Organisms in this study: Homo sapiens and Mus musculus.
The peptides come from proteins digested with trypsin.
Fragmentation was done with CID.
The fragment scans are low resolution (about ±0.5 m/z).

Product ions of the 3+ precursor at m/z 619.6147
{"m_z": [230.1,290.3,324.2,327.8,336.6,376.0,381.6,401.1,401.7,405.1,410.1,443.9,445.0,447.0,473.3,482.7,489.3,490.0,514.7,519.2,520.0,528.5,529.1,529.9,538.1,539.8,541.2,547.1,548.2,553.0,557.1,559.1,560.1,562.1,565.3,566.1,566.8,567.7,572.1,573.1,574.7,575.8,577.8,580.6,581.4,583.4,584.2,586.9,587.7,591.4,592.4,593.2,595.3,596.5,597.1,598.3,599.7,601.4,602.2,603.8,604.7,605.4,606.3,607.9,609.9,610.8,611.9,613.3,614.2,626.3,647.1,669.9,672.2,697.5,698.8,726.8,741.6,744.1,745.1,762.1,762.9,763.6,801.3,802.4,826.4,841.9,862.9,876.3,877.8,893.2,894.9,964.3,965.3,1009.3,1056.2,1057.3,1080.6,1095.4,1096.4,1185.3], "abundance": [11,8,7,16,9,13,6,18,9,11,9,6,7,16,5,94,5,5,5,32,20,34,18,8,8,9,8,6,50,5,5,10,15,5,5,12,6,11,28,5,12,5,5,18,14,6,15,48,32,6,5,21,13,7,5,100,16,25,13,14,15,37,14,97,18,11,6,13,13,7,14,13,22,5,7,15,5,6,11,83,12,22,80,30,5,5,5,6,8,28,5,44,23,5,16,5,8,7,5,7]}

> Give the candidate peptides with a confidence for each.
(+229.16)-QNSLEYMDQNDDR
Confidence in the match: 0.99
Not ruled out: none in contention

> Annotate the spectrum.
y3 (405.1), y4 (519.2), y5 (647.1), y6 (762.1), y6(2+) (381.6), y7 (893.2), y7(2+) (447.0), y8 (1056.2), y8(2+) (528.5), y9 (1185.3), y9(2+) (593.2), b3 (559.1), b4 (672.2), b5 (801.3), b6 (964.3), b6(2+) (482.7), b7 (1095.4), b7(2+) (548.2), b8(2+) (605.4), b9(2+) (669.9), b10(2+) (726.8), b12(2+) (841.9), b3-H2O (541.2), b5+i (802.4), b6+i (965.3), y8+i (1057.3), b7+i (1096.4)